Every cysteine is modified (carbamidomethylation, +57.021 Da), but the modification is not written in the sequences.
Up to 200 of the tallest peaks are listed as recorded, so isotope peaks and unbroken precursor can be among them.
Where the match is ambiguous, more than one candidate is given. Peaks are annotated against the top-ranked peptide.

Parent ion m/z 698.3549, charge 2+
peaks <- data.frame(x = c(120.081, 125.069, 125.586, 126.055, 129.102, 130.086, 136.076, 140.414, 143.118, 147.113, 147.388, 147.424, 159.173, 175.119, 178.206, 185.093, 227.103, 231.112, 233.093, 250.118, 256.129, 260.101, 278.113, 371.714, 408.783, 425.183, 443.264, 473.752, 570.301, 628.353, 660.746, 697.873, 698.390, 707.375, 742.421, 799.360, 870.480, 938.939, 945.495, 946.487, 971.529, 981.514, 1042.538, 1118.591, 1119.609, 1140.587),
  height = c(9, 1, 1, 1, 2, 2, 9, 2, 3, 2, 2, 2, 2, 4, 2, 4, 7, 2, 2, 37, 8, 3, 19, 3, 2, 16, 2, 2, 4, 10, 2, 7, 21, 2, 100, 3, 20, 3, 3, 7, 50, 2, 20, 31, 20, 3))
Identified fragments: y_1 +R = 175.119 | y_6 = 742.421 | y_6++ = 371.714 | y_7 +Q = 870.480 | y_8 +T = 971.529 | y_9 +F = 1118.591 | b_2 +NY = 278.113 | b_3 +F = 425.183 | b_2-H2O = 260.101 | a_2 = 250.118 | Imm-F = 120.081 | Imm-Y = 136.076
Rank 1: NYFTQPQTQLR
Chance of being right: 0.99
Elemental formula: C62H94N18O19
Share of listed intensity explained: 66%
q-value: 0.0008
Observed mass: 1394.695 Da

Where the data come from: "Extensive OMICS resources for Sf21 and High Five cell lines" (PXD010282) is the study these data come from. Species in the dataset: Spodoptera frugiperda and Trichoplusia ni. Experimental condition: strain: High Five; material: cells; extract: tryptic peptides, high pH reversed-phase prefractionated; method: MaxQuant Andromeda peak list, HCD FTMS. Proteolysis: trypsin. Charge deconvolution was applied to those fragments whose charge was readable.